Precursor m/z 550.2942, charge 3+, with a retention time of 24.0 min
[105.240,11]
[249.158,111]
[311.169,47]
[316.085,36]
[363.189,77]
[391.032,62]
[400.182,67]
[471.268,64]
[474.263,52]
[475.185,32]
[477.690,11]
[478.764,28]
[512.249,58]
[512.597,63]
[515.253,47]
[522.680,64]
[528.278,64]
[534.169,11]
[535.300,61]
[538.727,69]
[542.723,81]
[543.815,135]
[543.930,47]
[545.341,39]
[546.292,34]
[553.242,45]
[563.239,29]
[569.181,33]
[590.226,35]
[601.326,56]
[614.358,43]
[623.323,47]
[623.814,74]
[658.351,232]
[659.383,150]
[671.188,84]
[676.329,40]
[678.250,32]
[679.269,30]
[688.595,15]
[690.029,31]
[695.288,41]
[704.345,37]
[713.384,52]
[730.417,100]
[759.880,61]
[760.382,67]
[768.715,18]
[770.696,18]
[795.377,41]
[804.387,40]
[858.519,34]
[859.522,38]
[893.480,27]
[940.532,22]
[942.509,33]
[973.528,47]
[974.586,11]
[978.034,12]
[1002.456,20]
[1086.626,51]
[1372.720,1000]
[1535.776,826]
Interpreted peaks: 1372.720 (y12) | 1535.776 (y13) | 658.351 (y11 2+) | 659.383 (y5) | 543.815 (y9 2+) | 249.158 (a2) | 730.417 (y6) | 400.182 (int. GNDI) | 760.382 (y13-NH3 2+ M+1) | 512.597 (y13 3+) | 535.300 (y9-NH3 2+) | 759.880 (y13-NH3 2+) | 601.326 (y10 2+) | 713.384 (y6-NH3) | 1086.626 (y9) | 973.528 (y8) | 676.329 (b6) | 545.341 (y4) | 859.522 (y7 M+1) | 858.519 (y7) | 563.239 (b5) | 478.764 (y8-NH3 2+)
Peptide call: IYGNDIDKANELRK (prob. 99%)
Bond coverage: 10 of 13
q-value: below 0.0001
From protein: FAD-binding oxidoreductase (SAMN05444388_106133, A0A1M5Q1C7)
Taxon: Flavobacterium johnsoniae

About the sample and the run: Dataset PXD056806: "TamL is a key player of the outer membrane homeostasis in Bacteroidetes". Species sampled: Flavobacterium johnsoniae. The sample: medium: CYE medium. Proteolysis: trypsin. Acquisition instrument: timsTOF Pro.